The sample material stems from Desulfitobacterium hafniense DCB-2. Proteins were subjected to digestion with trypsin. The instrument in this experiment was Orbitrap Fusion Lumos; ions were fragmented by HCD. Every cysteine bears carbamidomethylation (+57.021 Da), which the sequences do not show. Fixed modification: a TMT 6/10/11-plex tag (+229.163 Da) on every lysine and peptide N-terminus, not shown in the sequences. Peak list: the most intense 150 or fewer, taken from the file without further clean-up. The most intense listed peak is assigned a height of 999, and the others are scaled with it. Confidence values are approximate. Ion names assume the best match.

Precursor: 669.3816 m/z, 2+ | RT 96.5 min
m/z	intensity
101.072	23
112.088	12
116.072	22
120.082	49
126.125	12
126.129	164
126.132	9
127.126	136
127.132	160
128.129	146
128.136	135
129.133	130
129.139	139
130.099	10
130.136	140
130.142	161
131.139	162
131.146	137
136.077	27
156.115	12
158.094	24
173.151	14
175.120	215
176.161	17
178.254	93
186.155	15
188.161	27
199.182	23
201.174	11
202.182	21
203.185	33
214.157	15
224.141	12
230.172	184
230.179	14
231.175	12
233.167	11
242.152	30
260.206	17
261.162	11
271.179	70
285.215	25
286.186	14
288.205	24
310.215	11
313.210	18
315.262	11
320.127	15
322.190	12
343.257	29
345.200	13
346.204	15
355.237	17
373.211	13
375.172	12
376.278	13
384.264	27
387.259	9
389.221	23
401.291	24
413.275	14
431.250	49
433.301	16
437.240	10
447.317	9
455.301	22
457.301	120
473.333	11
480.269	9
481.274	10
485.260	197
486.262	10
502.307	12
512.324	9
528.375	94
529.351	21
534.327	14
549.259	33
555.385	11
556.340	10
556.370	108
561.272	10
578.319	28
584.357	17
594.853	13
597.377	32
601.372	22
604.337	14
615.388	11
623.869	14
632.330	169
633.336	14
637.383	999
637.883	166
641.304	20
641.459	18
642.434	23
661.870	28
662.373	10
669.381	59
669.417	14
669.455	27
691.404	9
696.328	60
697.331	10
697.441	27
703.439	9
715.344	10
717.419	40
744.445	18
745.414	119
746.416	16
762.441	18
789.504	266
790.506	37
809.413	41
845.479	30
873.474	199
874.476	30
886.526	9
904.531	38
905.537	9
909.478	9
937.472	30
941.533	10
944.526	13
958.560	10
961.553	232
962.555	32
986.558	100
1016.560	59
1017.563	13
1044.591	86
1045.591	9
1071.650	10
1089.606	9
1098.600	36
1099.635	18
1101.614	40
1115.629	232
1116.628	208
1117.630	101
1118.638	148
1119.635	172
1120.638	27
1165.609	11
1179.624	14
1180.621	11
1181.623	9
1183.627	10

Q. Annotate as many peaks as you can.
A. y1 at 175.120; y2 at 288.205; y3 at 401.291; y4 at 529.351; y5 at 642.434; y6 at 789.504; y7 at 904.531; y8 at 961.553; b3 at 549.259; b4 at 696.328; b5 at 809.413; b6 at 937.472; y1-NH3 at 158.094; y2-NH3 at 271.179; y3-NH3 at 384.264; y4-NH3 at 512.324; y5-NH3(2+) at 313.210; y7-H2O at 886.526; y8-NH3 at 944.526; b3-CH4SO at 485.260; b4-CH4SO at 632.330; b5-CH4SO at 745.414; b6-CH4SO at 873.474; b7-CH4SO at 986.558; a6 at 909.478; precursor-CH4SO(2+) at 637.383; precursor(2+) at 669.381; int. GDF at 320.127; int. IQL at 355.237; int. FIQ at 389.221; int. FIQL at 502.307; imm Q at 101.072; imm R-NH3 at 112.088; imm F at 120.082; whole tag at 230.172; reporter ion at 126.125; reporter ion at 126.129; reporter ion at 126.132; reporter ion at 127.126; reporter ion at 127.132; reporter ion at 128.129; reporter ion at 128.136; reporter ion at 129.133; reporter ion at 129.139; reporter ion at 130.136; reporter ion at 130.142; reporter ion at 131.139; reporter ion at 131.146; whole tag 13C at 231.175; b3-CH4SO 13C at 486.262; b4-CH4SO 13C at 633.336; precursor-CH4SO(2+) 13C at 637.883; b4 13C at 697.331; b5-CH4SO 13C at 746.416; y6 13C at 790.506; b6-CH4SO 13C at 874.476; y7 13C at 905.537; y8 13C at 962.555

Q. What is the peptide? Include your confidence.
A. M[+15.9949]GDFIQLIR
Estimated confidence: almost certain, 99%

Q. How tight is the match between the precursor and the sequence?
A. The error is +8.3 ppm relative to the theoretical m/z of 669.3761.